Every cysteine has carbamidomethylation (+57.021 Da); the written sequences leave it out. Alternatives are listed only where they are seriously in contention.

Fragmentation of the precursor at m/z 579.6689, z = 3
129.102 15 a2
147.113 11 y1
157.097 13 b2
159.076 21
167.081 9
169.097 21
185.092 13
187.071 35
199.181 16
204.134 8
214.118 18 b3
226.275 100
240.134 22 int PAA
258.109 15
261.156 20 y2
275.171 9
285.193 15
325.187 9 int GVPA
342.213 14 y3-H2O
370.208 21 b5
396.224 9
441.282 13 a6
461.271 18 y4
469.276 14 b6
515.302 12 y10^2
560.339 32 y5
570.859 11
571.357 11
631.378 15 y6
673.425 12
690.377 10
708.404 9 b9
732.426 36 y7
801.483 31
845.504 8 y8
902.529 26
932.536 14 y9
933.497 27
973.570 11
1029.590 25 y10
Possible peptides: {"VGGVGVPAAPSITAVTVNK": "confident"}
Modifications: none
Elemental formula: C77H133N21O24
Calculated monoisotopic mass: 1735.9832 Da
Error: +0.9 ppm
Share of listed intensity explained: 45%
Bond coverage: 13 of 18
Measured neutral mass: 1735.985 Da

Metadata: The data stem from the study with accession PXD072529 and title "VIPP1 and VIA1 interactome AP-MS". The study covers Synechocystis sp. PCC 6803 and Chlamydomonas reinhardtii. Experimental condition: extract: co-immunoprecipitation eluate, in-gel trypsin digest. The proteins underwent trypsin digestion. Fragmentation: HCD.